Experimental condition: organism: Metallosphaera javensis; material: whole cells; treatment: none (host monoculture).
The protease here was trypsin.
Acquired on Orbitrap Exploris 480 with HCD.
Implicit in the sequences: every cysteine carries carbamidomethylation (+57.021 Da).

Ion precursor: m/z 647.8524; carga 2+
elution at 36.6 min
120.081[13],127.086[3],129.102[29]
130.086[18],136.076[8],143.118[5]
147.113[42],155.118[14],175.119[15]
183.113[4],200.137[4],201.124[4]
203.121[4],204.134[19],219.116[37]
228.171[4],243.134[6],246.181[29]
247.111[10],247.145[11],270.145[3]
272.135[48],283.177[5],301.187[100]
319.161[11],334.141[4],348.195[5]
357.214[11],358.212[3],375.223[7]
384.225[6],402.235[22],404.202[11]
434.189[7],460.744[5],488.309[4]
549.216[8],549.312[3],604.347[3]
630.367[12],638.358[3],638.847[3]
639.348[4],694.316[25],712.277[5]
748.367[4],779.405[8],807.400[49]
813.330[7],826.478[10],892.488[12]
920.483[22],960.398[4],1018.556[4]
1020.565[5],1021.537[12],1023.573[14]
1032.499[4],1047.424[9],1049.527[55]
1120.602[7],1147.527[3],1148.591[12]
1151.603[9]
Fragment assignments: {"147.113": "y1", "246.181": "y2", "375.223": "y3", "488.309": "y4", "1023.573": "y9", "272.135": "b2", "694.316": "b6", "807.400": "b7", "404.202": "b7++", "920.483": "b8", "460.744": "b8++", "1049.527": "b9", "1148.591": "b10", "129.102": "y1-H2O", "130.086": "y1-NH3", "228.171": "y2-H2O", "357.214": "y3-H2O", "1032.499": "b9-NH3", "779.405": "a7", "892.488": "a8", "1021.537": "a9", "1120.602": "a10", "638.847": "prec-H2O++", "243.134": "internal-IE", "136.076": "immonium Y", "639.348": "prec-H2O++ iso1"}
Top hit: RN[Deamidated]GTTYLIEVK (0.99)
Formula: C57H95N15O19 | Monoisotopic mass: 1293.6929 Da | Mass error: -2.0 ppm | Cleavages seen: 6 of 10 | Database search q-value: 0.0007